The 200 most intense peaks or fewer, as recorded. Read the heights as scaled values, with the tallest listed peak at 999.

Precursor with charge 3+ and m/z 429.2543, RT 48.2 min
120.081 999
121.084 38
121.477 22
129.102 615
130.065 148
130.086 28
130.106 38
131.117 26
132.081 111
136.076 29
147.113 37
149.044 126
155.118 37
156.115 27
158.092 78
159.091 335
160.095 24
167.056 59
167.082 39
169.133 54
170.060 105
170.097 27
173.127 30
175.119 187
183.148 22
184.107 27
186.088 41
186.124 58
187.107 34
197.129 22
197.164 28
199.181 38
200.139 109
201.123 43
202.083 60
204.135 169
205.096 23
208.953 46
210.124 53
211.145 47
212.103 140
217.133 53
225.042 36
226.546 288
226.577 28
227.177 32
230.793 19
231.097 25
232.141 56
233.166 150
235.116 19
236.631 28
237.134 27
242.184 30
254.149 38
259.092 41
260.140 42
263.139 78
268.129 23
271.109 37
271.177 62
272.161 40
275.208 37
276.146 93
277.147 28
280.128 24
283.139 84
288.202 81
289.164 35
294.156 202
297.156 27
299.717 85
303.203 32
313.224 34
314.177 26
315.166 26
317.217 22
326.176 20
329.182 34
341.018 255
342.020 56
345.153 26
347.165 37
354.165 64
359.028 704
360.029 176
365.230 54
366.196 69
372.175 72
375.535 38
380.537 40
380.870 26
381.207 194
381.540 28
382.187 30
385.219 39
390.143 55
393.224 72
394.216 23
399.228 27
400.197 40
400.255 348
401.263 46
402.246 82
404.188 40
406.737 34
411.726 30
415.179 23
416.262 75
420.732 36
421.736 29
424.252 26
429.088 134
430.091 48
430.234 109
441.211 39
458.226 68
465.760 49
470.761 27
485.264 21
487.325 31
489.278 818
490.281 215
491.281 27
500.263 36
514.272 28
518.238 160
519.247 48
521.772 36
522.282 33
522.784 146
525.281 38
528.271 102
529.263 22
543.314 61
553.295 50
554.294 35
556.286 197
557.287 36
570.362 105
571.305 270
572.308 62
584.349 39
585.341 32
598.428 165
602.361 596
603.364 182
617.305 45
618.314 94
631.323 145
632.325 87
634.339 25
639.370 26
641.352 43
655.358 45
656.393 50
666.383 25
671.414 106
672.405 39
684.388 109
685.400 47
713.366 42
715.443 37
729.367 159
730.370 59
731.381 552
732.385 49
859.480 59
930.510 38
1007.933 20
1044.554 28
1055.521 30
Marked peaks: 175.12 is y1, 288.20 is y2, 402.25 is y3, 489.28 is y4, 602.36 is y5, 715.44 is y6, 200.14 is b2, 329.18 is b3, 458.23 is b4, 571.31 is b5, 684.39 is b6, 158.09 is y1-NH3, 271.18 is y2-NH3, 385.22 is y3-NH3, 236.63 is y4-NH3^2, 584.35 is y5-H2O, 585.34 is y5-NH3, 553.30 is b5-H2O, 666.38 is b6-H2O, 543.31 is a5, 656.39 is a6, 297.16 is internal ISN-H2O, 315.17 is internal ISN, 354.17 is internal EEL-H2O, 372.18 is internal EEL, 485.26 is internal EELI, 490.28 is y4 isotope, 491.28 is y4 2nd isotope, 554.29 is b5-H2O isotope, 572.31 is b5 isotope, 603.36 is y5 isotope
Top hit: AKEELIISNLR (very high)
PTMs: none; Explained intensity: 24%; Cleavages seen: 9 of 10; Protein match: RNA polymerase sigma factor (Ferpe_0098, H9U9R7); Location: 129-139; Organism: Fervidobacterium pennivorans; Neutral mass: 1284.741 Da; Stretches of unproven order: A1-K2
Further peaks fit a co-eluting peptide: WTGIPVGK, 2+, precursor 429.25. Ions: 147.11 is y1, 204.14 is y2, 303.20 is y3, 345.15 is b3, 400.26 is y4, 570.36 is y6

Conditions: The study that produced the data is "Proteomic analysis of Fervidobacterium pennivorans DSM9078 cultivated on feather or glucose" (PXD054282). Sample species: Fervidobacterium pennivorans DSM 9078. Conditions of this sample: strain: DSM 9078; genome: CP003260. The protease used was trypsin. MS/MS acquired on Orbitrap Exploris 480.